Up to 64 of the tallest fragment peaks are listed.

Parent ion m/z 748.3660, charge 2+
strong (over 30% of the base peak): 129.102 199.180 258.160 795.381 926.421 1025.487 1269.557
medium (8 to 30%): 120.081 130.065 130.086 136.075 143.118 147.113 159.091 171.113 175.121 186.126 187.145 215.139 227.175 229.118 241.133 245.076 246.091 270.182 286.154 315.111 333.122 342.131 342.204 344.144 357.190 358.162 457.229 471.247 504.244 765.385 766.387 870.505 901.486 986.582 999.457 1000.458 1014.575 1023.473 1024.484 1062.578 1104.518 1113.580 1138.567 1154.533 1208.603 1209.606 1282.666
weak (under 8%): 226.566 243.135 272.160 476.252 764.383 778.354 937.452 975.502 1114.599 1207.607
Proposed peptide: ILDEVMPYC[+57.0215]VTR 99%
Mass error: -2.4 ppm | Backbone bonds with an ion: 6 of 11 | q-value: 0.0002 | From protein: Alpha-mannosidase (Ferpe_1013, H9UC79) | Protein positions: 15-26 | Precursor neutral mass: 1494.717 Da
Peak labels:
Y immonium: 136.075
y1: 175.121
a2: 199.180
b2: 227.175
internal-LD: 229.118
internal-DE: 245.076
b3: 342.204
internal-DEV: 344.144
internal-LDE: 358.162
internal-LDEV: 457.229
b4: 471.247
y8-H2O^2+: 504.244
y6-NH3: 778.354
y6: 795.381
y7: 926.421
y8: 1025.487
y9: 1154.533
y10: 1269.557

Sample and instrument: The sample was taken from Fervidobacterium pennivorans DSM 9078. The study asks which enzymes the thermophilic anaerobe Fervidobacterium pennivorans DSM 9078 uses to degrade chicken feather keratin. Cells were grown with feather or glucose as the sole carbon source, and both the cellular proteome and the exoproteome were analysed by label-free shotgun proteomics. Sample details: strain: DSM 9078; genome: CP003260. Digestion enzyme: trypsin. Data acquired on Orbitrap Exploris 480.